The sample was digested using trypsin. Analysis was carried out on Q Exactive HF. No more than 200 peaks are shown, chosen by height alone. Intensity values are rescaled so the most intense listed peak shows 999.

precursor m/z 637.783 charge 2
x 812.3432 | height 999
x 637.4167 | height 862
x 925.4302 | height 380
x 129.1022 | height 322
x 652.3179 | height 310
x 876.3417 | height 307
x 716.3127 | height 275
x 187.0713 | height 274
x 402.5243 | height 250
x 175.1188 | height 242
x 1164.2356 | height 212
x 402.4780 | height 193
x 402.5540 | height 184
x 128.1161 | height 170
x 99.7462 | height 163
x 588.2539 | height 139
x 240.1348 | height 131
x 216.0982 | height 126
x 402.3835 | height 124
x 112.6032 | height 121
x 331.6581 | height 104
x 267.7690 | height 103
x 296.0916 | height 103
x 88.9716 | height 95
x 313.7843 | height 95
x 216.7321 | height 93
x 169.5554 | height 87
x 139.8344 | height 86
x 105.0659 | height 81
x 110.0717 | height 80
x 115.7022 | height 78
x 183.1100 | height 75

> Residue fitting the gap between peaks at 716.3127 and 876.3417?
With a residue mass of 160.0306, cysteine (C) with carbamidomethylation matches the gap of 160.0290.

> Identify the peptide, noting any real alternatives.
1. EGVLC[Carbamidomethyl]QEHM[Oxidation]R - 99%

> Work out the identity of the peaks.
110.0717 (imm H) | 175.1188 (y1) | 187.0713 (b2) | 588.2539 (y4) | 652.3179 (y5-CH4SO) | 716.3127 (y5) | 812.3432 (y6-CH4SO) | 876.3417 (y6) | 925.4302 (y7-CH4SO)

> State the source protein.
Tr-type G domain-containing protein (A0A5K4F8X9), residues 681 to 690.

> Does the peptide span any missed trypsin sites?
No missed sites.

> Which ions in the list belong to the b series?
b2.